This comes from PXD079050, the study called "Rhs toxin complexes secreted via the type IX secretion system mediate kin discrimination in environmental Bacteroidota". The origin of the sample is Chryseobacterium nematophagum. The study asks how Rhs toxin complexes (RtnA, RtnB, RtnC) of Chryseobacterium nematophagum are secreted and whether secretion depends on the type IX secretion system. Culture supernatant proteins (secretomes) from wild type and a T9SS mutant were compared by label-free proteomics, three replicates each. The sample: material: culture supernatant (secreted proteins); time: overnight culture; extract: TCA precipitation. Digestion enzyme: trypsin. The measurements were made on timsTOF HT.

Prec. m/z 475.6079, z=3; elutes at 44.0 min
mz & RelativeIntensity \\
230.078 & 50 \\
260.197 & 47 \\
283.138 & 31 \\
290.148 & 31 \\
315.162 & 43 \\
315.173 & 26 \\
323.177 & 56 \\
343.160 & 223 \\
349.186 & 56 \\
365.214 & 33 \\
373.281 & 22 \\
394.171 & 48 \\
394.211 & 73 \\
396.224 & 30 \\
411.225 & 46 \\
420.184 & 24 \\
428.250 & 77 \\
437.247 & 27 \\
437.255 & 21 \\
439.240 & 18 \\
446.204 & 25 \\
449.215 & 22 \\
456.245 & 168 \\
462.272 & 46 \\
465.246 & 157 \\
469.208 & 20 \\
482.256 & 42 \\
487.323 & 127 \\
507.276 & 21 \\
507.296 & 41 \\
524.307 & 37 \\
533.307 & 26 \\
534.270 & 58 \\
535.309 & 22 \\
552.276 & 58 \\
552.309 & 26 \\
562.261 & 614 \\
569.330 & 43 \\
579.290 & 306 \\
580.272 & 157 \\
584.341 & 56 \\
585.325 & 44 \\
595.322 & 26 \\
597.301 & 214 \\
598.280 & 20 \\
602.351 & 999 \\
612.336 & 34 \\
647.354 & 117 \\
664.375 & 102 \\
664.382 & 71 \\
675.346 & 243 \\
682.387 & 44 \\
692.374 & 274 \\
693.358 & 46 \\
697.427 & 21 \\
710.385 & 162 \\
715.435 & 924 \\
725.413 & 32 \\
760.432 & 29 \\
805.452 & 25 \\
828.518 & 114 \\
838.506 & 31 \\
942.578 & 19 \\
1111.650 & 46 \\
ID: EGKPANIIDNILK 0.99
Modified residues: none; Formula: C63H109N17O20; Backbone bonds with an ion: 7 of 12; Source protein: Elongation factor Ts (tsf, A0A3M7L7Q4); Residues: 215-227; Organism: Chryseobacterium nematophagum; Residues whose order the peaks leave open: E1-K3, P4-N6, L12-K13
Peak annotations: 230.08 = internal DN, 260.20 = y2, 283.14 = internal PAN, 290.15 = b6-H2O²⁺, 315.16 = b3, 343.16 = internal IDN, 373.28 = y3, 394.21 = b4-H2O, 396.22 = internal PANI, 456.25 = internal NIID, 465.25 = b5-H2O, 487.32 = y4, 579.29 = b6-H2O, 580.27 = b6-NH3, 584.34 = y5-H2O, 585.33 = y5-NH3, 597.30 = b6, 602.35 = y5, 682.39 = a7, 692.37 = b7-H2O, 693.36 = b7-NH3, 697.43 = y6-H2O, 710.39 = b7, 715.44 = y6, 805.45 = b8-H2O, 828.52 = y7